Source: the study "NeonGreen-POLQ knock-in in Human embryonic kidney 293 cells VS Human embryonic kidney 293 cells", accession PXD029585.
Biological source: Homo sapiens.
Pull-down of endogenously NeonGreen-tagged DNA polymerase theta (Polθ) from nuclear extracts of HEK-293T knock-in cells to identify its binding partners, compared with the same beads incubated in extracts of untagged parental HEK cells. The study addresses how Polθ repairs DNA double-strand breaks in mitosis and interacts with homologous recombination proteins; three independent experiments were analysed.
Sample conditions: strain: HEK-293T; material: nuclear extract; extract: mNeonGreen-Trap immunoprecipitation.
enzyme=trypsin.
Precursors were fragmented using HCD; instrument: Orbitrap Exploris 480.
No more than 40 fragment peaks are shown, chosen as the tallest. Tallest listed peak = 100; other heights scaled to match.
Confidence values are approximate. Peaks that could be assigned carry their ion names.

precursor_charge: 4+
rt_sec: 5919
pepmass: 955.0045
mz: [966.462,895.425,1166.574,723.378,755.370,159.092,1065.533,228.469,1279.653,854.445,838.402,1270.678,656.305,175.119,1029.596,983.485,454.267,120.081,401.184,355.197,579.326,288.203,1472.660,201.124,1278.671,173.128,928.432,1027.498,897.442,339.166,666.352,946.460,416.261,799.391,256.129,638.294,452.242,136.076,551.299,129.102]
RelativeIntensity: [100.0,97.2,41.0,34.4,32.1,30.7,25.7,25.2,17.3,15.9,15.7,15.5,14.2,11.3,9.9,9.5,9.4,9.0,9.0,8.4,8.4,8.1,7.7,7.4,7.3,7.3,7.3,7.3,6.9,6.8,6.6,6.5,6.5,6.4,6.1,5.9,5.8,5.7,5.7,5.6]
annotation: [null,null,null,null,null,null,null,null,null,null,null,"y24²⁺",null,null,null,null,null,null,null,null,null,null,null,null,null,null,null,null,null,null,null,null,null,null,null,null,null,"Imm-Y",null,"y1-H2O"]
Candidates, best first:
#1 ALRTDYNASVSVPDSSGPERILSISADIETIGEILK [possible, 60%]
#2 anything else [possible, 40%]
Measured neutral mass: 3815.989 Da